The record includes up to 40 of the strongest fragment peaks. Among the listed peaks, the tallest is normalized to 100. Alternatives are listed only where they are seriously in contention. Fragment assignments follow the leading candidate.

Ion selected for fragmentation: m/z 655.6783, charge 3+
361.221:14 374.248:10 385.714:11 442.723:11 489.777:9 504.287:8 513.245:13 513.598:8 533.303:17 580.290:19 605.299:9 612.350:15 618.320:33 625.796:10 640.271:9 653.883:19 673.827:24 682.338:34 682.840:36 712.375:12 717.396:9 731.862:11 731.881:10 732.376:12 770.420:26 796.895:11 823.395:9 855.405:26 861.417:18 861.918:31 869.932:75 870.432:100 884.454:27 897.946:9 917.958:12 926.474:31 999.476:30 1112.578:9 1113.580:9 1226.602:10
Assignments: y3 (361.221); y6 (612.350); y8 (770.420); y8++ (385.714); y9 (884.454); y10 (999.476); y11 (1112.578); y12 (1226.602); y13++ (682.338); y14++ (731.881); y16++ (869.932); y16+++ (580.290); y17++ (926.474); b3 (374.248); y12-NH3++ (605.299); y13-NH3++ (673.827); y16-NH3++ (861.417); y17-NH3++ (917.958); internal FEVH (513.245); y13++ isotope (682.840); y14++ isotope (732.376); y16-NH3++ isotope (861.918); y16++ isotope (870.432); y11 isotope (1113.580)
Sequence: IIFEVHNIDNASPAT[Dehydrated]VSR - 0.65; or IIFEVHNIDNAS[Dehydrated]PATVSR - 0.10; or IIFEVHNIDNASPATVS[Dehydrated]R - 0.05; or something unlisted - 0.20
Positional isomers that this scan does not fully resolve.
Neutral mass: 1964.013 Da

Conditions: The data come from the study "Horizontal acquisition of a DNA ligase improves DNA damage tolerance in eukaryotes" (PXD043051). This sample is of Adineta vaga origin. Sample details: material: whole animal soluble protein extract. Proteolytic enzyme: trypsin. Acquired on timsTOF Pro.